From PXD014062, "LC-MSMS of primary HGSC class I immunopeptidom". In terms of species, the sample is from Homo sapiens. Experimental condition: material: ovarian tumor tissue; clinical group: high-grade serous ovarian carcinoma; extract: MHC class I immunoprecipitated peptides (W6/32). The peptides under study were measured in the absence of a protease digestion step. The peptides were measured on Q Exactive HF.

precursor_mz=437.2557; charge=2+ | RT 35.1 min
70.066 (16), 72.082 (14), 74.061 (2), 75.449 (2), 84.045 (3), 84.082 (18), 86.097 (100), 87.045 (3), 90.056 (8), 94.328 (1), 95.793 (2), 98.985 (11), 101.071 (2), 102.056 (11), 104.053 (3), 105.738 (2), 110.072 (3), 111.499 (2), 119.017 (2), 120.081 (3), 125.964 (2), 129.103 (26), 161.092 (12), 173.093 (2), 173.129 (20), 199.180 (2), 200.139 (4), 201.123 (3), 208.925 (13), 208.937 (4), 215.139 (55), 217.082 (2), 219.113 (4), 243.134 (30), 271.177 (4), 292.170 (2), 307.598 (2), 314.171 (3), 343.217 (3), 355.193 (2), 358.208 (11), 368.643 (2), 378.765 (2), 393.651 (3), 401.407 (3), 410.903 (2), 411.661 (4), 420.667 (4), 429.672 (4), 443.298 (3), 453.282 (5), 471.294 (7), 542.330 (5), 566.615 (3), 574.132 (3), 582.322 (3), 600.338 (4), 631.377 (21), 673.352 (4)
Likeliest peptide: LEAAKSIAA
Estimated confidence: 0.95
Competing matches: -
Modifications: none; Precursor error: +0.1 ppm; Explained intensity: 65%; Backbone bonds with an ion: 5 of 8; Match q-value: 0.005
Matched peaks:
70.066 16 unassigned
72.082 14 unassigned
74.061 2 unassigned
75.449 2 unassigned
84.045 3 immonium E-H2O
84.082 18 immonium K-NH3
86.097 100 immonium L/I
87.045 3 unassigned
90.056 8 y1
94.328 1 unassigned
95.793 2 unassigned
98.985 11 unassigned
101.071 2 unassigned
102.056 11 immonium E
104.053 3 unassigned
105.738 2 unassigned
110.072 3 unassigned
111.499 2 unassigned
119.017 2 unassigned
120.081 3 unassigned
125.964 2 unassigned
129.103 26 unassigned
161.092 12 y2
173.093 2 unassigned
173.129 20 internal SI-CO
199.180 2 unassigned
200.139 4 internal AK
201.123 3 internal SI
208.925 13 unassigned
208.937 4 unassigned
215.139 55 a2
217.082 2 unassigned
219.113 4 unassigned
243.134 30 b2
271.177 4 internal AAK
292.170 2 unassigned
307.598 2 unassigned
314.171 3 b3
343.217 3 unassigned
355.193 2 unassigned
358.208 11 internal AAKS
368.643 2 unassigned
378.765 2 unassigned
393.651 3 unassigned
401.407 3 unassigned
410.903 2 unassigned
411.661 4 unassigned
420.667 4 unassigned
429.672 4 unassigned
443.298 3 unassigned
453.282 5 unassigned
471.294 7 y5-H2O
542.330 5 y6-H2O
566.615 3 unassigned
574.132 3 unassigned
582.322 3 b6-H2O
600.338 4 b6
631.377 21 y7
673.352 4 unassigned